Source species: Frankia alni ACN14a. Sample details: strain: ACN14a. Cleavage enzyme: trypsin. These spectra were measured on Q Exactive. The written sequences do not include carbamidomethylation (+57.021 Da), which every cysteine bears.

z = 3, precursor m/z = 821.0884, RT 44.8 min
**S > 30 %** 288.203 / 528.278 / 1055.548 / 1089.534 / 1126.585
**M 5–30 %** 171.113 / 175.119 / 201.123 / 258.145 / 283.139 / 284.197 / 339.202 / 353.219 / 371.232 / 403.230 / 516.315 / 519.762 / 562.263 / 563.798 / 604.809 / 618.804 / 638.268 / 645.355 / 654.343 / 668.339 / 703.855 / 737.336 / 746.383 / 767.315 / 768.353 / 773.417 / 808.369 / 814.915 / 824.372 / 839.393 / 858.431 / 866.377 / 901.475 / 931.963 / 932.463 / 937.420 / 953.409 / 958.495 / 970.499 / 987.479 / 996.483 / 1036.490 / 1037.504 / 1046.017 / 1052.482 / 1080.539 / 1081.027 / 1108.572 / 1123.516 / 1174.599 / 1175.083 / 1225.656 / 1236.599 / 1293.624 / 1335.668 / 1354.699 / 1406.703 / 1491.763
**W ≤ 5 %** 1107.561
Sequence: LGISVEFSHHEVAPGQQEIDLR
Match confidence: 99%
Modified residues: none
Error: +1.5 ppm
Bond coverage: 20 of 21
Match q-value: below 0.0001
Protein's organism: Frankia alni
Measured neutral mass: 2460.243 Da
Matched peaks: 175.12: y1 | 288.20: y2 | 403.23: y3 | 516.32: y4 | 645.36: y5 | 773.42: y6 | 901.48: y7 | 958.50: y8 | 1055.55: y9 | 528.28: y9++ | 1126.59: y10 | 563.80: y10++ | 1225.66: y11 | 1354.70: y12 | 1491.76: y13 | 746.38: y13++ | 814.92: y14++ | 858.43: y15++ | 931.96: y16++ | 996.48: y17++ | 1046.02: y18++ | 1089.53: y19++ | 171.11: b2 | 284.20: b3 | 371.23: b4 | 970.50: b9 | 1107.56: b10 | 1236.60: b11 | 618.80: b11++ | 1335.67: b12 | 668.34: b12++ | 1406.70: b13 | 703.86: b13++ | 519.76: y9-NH3++ | 1108.57: y10-H2O | 987.48: y17-H2O++ | 1037.50: y18-NH3++ | 1081.03: y19-NH3++ | 353.22: b4-H2O | 201.12: internal IS | 258.15: internal GIS | 283.14: internal PGQ | 932.46: y16++ isotope